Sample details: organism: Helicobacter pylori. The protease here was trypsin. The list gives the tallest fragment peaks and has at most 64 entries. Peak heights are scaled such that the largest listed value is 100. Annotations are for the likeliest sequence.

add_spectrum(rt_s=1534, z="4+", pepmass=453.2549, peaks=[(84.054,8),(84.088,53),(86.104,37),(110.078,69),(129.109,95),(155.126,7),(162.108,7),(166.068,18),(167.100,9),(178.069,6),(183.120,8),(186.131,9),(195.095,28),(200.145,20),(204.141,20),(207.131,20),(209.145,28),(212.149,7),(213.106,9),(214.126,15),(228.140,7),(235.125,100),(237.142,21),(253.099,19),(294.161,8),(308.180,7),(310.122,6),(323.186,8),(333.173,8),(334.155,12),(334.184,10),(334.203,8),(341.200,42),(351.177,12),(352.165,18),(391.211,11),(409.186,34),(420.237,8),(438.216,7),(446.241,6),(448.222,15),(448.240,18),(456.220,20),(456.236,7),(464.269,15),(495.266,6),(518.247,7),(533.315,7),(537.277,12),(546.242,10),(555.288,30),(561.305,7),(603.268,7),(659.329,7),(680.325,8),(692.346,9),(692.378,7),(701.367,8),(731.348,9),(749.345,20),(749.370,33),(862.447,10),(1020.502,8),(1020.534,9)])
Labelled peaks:
- y4, 456.220
- y5 +V, 555.288
- y6 +H, 692.346
- y7 +G, 749.370
- y8 +I, 862.447
- y10 +GT, 1020.534
- y14+++, 495.266
- b4, 464.269
- y3-H2O, 323.186
- y4-H2O, 438.216
- y5-H2O, 537.277
- y7-H2O, 731.348
Top hit: TKPHVNIGTIGHVDHGK - high
Molecular formula: C79H128N26O23
Calculated mass: 1808.9646 Da
Backbone bonds with an ion: 8 of 16
Protein: Elongation factor Tu (tuf, P56003)
Organism: Helicobacter pylori
Observed mass: 1808.990 Da
Residues whose order the peaks leave open: T1-P3, V5-I7, G8-T9, D14-K17